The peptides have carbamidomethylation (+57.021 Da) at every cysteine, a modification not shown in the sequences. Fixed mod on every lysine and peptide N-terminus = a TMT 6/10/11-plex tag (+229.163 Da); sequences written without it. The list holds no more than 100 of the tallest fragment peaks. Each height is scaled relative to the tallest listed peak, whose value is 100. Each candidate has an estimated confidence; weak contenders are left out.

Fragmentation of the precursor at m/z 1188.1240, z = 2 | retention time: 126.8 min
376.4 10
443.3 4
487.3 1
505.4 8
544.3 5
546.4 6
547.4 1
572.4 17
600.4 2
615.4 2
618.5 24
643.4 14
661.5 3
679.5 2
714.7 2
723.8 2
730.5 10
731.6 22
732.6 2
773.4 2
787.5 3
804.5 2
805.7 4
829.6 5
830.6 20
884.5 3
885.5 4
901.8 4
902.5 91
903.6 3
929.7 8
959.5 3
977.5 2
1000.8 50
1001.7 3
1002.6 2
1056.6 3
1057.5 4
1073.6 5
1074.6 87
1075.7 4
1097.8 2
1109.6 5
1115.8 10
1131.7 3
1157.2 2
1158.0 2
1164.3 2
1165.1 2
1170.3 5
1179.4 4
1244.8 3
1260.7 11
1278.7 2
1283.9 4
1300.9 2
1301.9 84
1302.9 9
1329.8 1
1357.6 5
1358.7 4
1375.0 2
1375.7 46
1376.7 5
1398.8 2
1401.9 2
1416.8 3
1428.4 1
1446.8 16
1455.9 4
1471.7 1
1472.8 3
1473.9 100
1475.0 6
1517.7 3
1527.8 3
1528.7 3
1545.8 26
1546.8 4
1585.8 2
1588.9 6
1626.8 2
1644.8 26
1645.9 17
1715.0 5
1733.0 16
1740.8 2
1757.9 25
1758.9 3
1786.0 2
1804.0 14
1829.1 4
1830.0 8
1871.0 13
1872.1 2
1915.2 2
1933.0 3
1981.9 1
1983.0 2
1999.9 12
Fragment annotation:
1473.9,y12
902.5,b7
1074.6,b9
1301.9,y10
1000.8,y7
1375.7,b12
1545.8,b14
1644.8,b15
1757.9,b16
618.5,y3
731.6,y4
830.6,y5
572.4,b3
1446.8,b13
1733.0,y15
1804.0,y16
643.4,b4
1871.0,b17
1999.9,b18
1260.7,b11
1115.8,y8
376.4,y1
730.5,b5
1302.9,y10+i
505.4,y2
929.7,y6
1588.9,y13
1475.0,y12+i
544.3,a3
1357.6,b12-H2O
1715.0,y15-H2O
1376.7,b12+i
1075.7,b9+i
885.5,b7-NH3
1546.8,b14+i
1455.9,y12-H2O
1283.9,y10-H2O
1179.4,prec-H2O^2
1057.5,b9-NH3
443.3,b2
903.6,b7+i
1933.0,y17
1056.6,b9-H2O
1758.9,b16+i
1416.8,y11
787.5,b6
1001.7,y7+i
1131.7,b10
884.5,b7-H2O
1244.8,y9
1528.7,b14-NH3
1527.8,b14-H2O
959.5,b8
1872.1,b17+i
1626.8,b15-H2O
732.6,y4+i
1786.0,y16-H2O
Likeliest peptide: VNEASGDGDGEDAVVILEK [99%]
Modifications: only the fixed ones; Error: +2.7 ppm; Backbone bonds with an ion: 17 of 18; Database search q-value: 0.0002; Precursor neutral mass: 2374.233 Da

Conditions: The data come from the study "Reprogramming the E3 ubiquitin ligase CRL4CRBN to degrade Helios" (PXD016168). Taxon: Homo sapiens. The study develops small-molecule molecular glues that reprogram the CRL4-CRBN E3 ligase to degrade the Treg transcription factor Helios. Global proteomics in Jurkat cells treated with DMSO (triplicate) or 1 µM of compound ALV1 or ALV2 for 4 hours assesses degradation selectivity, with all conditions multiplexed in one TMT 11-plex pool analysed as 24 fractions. The sample: run type: fraction series; strain: Jurkat; material: cells; health: T-cell acute lymphoblastic leukemia cell line; time: 4 hours; tmt channels: vehicle (DMSO) x3, ALV1 1 µM, ALV2 1 µM; fraction: 16. Proteins were proteolysed with trypsin. Instrument = Orbitrap Fusion Lumos; fragmentation = CID. Low-resolution MS/MS; allow 0.5 m/z on fragment masses.